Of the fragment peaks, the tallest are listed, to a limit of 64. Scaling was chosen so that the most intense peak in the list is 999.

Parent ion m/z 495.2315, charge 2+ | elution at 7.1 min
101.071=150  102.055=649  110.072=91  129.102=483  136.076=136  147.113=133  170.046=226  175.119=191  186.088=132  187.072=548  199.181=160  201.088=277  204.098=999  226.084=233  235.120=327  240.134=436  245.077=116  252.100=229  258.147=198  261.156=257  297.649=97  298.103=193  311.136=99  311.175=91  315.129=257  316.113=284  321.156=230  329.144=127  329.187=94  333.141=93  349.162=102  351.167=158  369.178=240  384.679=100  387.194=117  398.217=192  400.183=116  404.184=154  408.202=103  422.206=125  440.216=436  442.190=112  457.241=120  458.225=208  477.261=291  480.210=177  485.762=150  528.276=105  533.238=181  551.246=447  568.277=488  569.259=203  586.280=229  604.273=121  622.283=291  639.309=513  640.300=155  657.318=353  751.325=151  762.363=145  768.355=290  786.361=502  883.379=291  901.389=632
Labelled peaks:
ion	m/z
y2	204.098
a1	102.055
y2-NH3	187.072
b6-H2O	639.309
b7	786.361
b5-H2O	568.277
b2-H2O	240.134
b4-H2O	440.216
b6	657.318
b8-NH3	883.379
b7-H2O	768.355
y3-NH3	316.113
internal EA	201.088
y3-H2O	315.129
b3-H2O	369.178
b5	586.280
b4	458.225
b5-NH3	569.259
b2	258.147
b6-NH3	640.300
y4	404.184
imm(Q)	101.071
y2-H2O	186.088
internal EAQ	329.144
internal KEAQ	457.241
b3	387.194
internal EAQA	400.183
b8-NH3^2	442.190
b7-H2O^2	384.679
internal EAQ-H2O	311.136
y3	333.141
Top candidate: EKEAQAENA (99%)
Mods: none; Monoisotopic mass: 988.4462 Da; Precursor error: +2.3 ppm; Intensity explained: 57%; Bonds covered: 6 of 8; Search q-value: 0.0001; From protein: Large ribosomal subunit protein uL29 (rpl29, Q6LXE6); Location: 63-71; Precursor neutral mass: 988.448 Da; Stretches of unproven order: E1-K2, N8-A9

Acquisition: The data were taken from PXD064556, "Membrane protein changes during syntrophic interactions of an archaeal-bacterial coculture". The study's record names Nitratidesulfovibrio vulgaris str. Hildenborough and Methanococcus maripaludis S2. Experimental condition: treatment: monoculture; material: whole cells; medium: CCMA medium, anaerobic, 37 °C; time: stationary phase. Proteins were cut into peptides with trypsin. The mass spectrometer used was Orbitrap Exploris 480, with HCD as the fragmentation method.